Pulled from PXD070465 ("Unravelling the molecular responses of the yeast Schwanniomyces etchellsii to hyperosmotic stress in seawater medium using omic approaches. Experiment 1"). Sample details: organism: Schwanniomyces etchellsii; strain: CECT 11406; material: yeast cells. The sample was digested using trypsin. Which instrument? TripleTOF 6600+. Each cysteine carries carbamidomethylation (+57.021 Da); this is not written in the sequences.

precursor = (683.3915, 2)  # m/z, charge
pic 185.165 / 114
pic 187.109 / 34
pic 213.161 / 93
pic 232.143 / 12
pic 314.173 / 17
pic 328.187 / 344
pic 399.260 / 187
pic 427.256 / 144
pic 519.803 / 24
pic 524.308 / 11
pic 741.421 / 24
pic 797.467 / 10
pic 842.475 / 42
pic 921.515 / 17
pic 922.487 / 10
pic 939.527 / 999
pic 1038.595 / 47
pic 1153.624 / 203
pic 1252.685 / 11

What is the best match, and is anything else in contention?
IVDVPTGPELLGR (prob. 0.99)

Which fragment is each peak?
ion	m/z
y2 +GR	232.143
y7	741.421
y8 +T	842.475
y9 +P	939.527
y10 +V	1038.595
y10^2+	519.803
y11 +D	1153.624
y12 +V	1252.685
b2 +IV	213.161
b3 +D	328.187
b4 +V	427.256
b5 +P	524.308
y9-H2O	921.515
a2	185.165
a4	399.260
internal-VDV	314.173